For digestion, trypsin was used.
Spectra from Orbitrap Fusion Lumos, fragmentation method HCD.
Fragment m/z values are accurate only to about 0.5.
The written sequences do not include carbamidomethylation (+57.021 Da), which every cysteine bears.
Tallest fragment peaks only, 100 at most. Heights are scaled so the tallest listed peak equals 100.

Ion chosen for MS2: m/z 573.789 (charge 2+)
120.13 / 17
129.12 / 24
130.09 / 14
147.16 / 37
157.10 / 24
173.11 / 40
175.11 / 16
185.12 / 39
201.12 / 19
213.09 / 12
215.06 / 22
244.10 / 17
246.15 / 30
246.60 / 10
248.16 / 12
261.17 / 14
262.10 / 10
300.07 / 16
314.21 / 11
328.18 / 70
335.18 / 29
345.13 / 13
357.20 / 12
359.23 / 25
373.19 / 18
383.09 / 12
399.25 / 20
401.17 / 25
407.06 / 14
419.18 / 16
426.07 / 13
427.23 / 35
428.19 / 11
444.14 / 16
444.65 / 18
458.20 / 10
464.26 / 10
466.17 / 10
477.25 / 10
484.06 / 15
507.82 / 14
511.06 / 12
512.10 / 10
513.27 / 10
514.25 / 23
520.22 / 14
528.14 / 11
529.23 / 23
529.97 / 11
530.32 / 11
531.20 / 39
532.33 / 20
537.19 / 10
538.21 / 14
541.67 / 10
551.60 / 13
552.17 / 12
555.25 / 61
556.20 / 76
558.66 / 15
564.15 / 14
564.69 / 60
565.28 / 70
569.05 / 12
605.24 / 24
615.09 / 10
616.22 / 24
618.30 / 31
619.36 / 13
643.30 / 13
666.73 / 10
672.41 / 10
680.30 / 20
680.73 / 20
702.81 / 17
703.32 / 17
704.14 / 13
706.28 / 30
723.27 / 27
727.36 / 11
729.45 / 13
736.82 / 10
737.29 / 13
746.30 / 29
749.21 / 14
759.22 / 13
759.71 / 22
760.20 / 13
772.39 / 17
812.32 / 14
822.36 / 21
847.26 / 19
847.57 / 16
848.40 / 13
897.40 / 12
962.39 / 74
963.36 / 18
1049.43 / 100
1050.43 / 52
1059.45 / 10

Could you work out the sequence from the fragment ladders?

Precursor m/z 573.789 at 2+ works out to 1145.563 Da neutral mass.

The y ladder begins at 19.018 (water plus a proton) and is read from the C-terminus:
y1 147.16: +128.14 = K/Q
y2 248.16: +101.00 = T
y3 335.18: +87.02 = S
y5 531.20: +196.02 = perhaps P + V (order unknown)
y6 618.30: +87.10 = S
y7 746.30: +128.00 = K/Q
y9 962.39: +216.09 = perhaps D + T, or E + S (order unknown)
y10 1049.43: +87.04 = S
The whole peptide (MH+) lies 97.14 above the last y ion, matching P

b-ion series, N-terminus onward, starting at 1.007 (a proton):
b2 185.12: +184.11 = perhaps A + L/I, or P + S (order unknown)
b3 300.07: +114.95 = D
b4 401.17: +101.10 = T
b5 529.23: +128.06 = K/Q
b6 616.22: +86.99 = S
b8 812.32: +196.10 = perhaps P + V (order unknown)
Gap from the last b ion to MH+ - H2O: 316.24 = perhaps C(+57.02) + R (order unknown)

Reading, N- to C-terminus: PSDT(K/Q)S<196.10>ST(K/Q) (unresolved stretches are given as masses).

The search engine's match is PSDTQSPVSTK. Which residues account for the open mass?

PV weighs 196.121, for the gap of 196.10.
Total: 1145.556 Da calculated, 1145.563 Da from the precursor.

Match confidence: probable, 90%
Marked peaks: y1 (147.16); a2 (157.10); b2 (185.12); y2 (248.16); b3 (300.07); y3 (335.18); b4-H2O (383.09); b4 (401.17); y5-H2O (513.27); y5-NH3 (514.25); b5 (529.23); y5 (531.20); precursor-H2O^2 (564.69); b6 (616.22); y6 (618.30); y6 M+1 (619.36); y7 (746.30); b8 (812.32); y9 (962.39); y9 M+1 (963.36); y10 (1049.43); y10 M+1 (1050.43)